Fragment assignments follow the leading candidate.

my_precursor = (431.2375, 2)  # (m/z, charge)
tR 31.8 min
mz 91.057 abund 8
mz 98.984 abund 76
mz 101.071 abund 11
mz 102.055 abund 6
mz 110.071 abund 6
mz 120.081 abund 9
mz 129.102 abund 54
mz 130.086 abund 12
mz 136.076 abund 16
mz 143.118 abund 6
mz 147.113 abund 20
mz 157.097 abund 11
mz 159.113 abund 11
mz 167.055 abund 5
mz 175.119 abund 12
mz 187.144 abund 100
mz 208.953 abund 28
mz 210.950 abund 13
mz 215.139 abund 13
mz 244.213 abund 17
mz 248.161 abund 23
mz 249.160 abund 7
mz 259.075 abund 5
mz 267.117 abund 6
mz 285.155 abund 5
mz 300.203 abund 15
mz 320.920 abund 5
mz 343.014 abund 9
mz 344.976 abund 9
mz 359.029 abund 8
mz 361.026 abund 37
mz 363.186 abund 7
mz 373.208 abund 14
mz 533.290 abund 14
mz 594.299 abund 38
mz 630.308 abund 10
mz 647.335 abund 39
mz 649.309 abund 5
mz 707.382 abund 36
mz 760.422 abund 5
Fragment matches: 147.113 y1, 248.161 y2, 363.186 y3, 533.290 y5, 647.335 y6, 760.422 y7, 215.139 b2, 129.102 y1-H2O, 130.086 y1-NH3, 630.308 y6-NH3, 187.144 a2, 285.155 int LNG
Peptide: TLNGLDTK
Est. probability: 99%
Formula: C36H64N10O14 | Error: +0.1 ppm | Explained intensity: 41% | Bonds covered: 6 of 7 | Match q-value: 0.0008 | From protein: Calponin-homology (CH) domain-containing protein (EHI_156420, C4M4E1) | Position in protein: 209-216 | Species: Entamoeba histolytica | Measured neutral mass: 860.460 Da

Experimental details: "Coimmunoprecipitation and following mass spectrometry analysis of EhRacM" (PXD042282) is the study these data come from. Taxonomy: Entamoeba histolytica HM-1:IMSS. The sample: strain: HM-1:IMSS; material: trophozoites; genotype: empty vector (pEhEx-HA mock); treatment: DSP crosslinking; medium: BIS medium; extract: anti-HA co-immunoprecipitation eluate. Cleaved with trypsin. The data come from Orbitrap Fusion Lumos.